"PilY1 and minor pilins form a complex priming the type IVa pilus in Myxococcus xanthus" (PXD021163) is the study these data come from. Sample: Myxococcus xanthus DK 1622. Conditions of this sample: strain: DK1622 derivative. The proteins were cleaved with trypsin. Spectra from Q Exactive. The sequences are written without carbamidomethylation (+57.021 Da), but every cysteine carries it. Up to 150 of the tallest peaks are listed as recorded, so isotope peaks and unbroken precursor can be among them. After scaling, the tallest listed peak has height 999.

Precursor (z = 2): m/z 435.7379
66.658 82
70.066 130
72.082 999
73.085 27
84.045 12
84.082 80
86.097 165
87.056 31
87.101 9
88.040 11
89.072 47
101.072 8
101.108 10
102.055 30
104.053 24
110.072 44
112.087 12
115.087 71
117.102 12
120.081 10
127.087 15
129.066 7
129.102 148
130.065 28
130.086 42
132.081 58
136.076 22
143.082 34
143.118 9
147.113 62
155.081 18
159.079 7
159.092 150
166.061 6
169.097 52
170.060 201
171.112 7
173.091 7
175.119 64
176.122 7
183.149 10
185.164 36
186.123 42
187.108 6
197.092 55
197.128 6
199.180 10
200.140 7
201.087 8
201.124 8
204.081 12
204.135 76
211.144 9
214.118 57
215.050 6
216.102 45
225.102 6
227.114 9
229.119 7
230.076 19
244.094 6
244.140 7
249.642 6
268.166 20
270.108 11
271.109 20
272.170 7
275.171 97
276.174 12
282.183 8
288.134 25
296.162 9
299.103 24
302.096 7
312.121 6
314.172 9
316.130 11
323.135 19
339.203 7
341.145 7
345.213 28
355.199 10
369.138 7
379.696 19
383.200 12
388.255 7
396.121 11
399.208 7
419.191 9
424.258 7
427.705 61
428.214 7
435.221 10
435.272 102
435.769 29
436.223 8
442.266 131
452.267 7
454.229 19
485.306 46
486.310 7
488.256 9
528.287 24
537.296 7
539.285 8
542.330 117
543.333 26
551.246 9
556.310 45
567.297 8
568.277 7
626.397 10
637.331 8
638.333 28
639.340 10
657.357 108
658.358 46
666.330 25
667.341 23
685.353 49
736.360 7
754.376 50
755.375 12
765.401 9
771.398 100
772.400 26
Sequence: VNDGPLAGK
How sure: secure, 99%
PTMs: none; Formula: C37H63N11O13; Bonds covered: 8 of 8; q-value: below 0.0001; Observed mass: 869.461 Da; Stretches of unproven order: none
Peaks accounted for:
147.113  y1
204.135  y2
275.171  y3
388.255  y4
485.306  y5
542.330  y6
657.357  y7
771.398  y8
214.118  b2
129.102  y1-H2O
130.086  y1-NH3
187.108  y2-NH3
754.376  y8-NH3
197.092  b2-NH3
312.121  b3-NH3
369.138  b4-NH3
186.123  a2
101.072  int AG-CO
127.087  int GP-CO
129.066  int AG
155.081  int GP
183.149  int PL-CO
211.144  int PL
230.076  int ND
268.166  int GPL
270.108  int DGP
282.183  int PLA
339.203  int GPLA
70.066  imm(P)
72.082  imm(V)
84.082  imm(K-NH3)
86.097  imm(L/I)
87.056  imm(N)
88.040  imm(D)
101.108  imm(K)
73.085  imm(V) isotope
87.101  imm(L/I) isotope
276.174  y3 isotope
486.310  y5 isotope
543.333  y6 isotope
658.358  y7 isotope
755.375  y8-NH3 isotope
772.400  y8 isotope
Likely also present: WENPPTK/2 at m/z 436.22, with b2 316.130, y3 345.213, y4 442.266, y5 556.310, y6 685.353